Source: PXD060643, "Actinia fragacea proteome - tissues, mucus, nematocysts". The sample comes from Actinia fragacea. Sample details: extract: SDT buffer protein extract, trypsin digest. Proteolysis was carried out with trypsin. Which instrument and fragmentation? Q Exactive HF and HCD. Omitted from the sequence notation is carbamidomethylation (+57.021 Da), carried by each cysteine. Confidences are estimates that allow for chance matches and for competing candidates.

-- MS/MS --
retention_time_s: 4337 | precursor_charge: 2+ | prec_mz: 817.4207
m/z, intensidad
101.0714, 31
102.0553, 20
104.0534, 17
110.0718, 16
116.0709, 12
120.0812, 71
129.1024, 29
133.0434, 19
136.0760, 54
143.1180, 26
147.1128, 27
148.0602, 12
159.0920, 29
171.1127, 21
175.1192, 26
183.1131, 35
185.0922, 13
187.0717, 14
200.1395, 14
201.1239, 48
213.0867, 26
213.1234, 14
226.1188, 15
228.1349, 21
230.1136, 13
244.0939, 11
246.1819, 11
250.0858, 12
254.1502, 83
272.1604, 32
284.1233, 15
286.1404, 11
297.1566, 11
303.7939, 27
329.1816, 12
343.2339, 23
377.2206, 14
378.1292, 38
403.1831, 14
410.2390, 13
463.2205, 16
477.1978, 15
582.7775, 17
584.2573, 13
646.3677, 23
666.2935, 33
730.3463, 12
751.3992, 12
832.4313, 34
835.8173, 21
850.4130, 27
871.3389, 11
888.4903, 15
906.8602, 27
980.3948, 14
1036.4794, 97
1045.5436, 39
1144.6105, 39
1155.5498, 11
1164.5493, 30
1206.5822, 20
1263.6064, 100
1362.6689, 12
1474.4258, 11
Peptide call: LSAVGGIGEAICEMVK (very high)
Modifications: only the fixed ones
Formula: C69H120N18O23S2
Backbone bonds with an ion: 10 of 15
Source protein: Uncharacterized protein LOC116298953 (LOC116298953, A0A6P8IDD3)
Location: 93-108
Observed mass: 1632.827 Da
Cleavage: one end was not made by the enzyme
Peak labels:
y12: 1263.61
y9: 1036.48
b3-H2O: 254.15
b2: 201.12
b2-H2O: 183.11
y5: 666.29
b3: 272.16
y1-H2O: 129.10
y7: 850.41
y1: 147.11
AVG internal: 228.13
y11: 1206.58
Imm-E: 102.06
Imm-C(cam): 133.04
Imm-M: 104.05
y3: 377.22
b5-H2O: 410.24
y13: 1362.67
y2: 246.18